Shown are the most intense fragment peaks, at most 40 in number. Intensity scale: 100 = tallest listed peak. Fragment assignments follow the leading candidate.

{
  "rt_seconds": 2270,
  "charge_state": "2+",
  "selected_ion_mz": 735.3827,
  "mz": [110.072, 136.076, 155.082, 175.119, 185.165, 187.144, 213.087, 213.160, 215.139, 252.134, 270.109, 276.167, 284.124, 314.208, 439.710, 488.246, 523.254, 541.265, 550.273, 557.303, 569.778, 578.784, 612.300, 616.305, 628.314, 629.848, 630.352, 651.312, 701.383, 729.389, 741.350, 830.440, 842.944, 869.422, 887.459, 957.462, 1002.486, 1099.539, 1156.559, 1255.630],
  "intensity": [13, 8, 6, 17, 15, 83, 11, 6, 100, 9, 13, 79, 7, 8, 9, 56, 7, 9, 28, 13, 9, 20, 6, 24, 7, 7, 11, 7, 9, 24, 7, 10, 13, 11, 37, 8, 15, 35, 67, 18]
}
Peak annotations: y_1 +R (175.119), y_2 +T (276.167), y_4 +PD (488.246), y_5 +Q (616.305), y_6 +L (729.389), y_7 +T (830.440), y_8 +G (887.459), y_9 +D (1002.486), y_10 +P (1099.539), y_10²⁺ (550.273), y_11 +G (1156.559), y_11²⁺ (578.784), y_12 +V (1255.630), y_12²⁺ (628.314), b_2 +TL (215.139), b_3 +V (314.208), y_10-H2O²⁺ (541.265), y_11-H2O²⁺ (569.778), a_2 (187.144), int. GP (155.082), int. LV-CO (185.165), int. PD (213.087), int. LV (213.160), int. GPD (270.109), int. PDGTLQ (612.300)
Top candidate: TLVGPDGTLQPDTR (0.99)
Calculated monoisotopic mass: 1468.7522 Da
Intensity explained: 84%
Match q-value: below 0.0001
Protein: Endonuclease/exonuclease/phosphatase domain-containing protein (FRAAL2735, Q0RM73)
Protein's organism: Frankia alni
Observed mass: 1468.751 Da

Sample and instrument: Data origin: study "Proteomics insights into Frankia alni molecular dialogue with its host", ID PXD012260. The analysed material came from Frankia alni ACN14a. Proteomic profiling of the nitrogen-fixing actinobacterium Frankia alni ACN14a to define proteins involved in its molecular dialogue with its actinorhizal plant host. Sample details: strain: ACN14a. Proteins were digested with trypsin. Recorded on Q Exactive.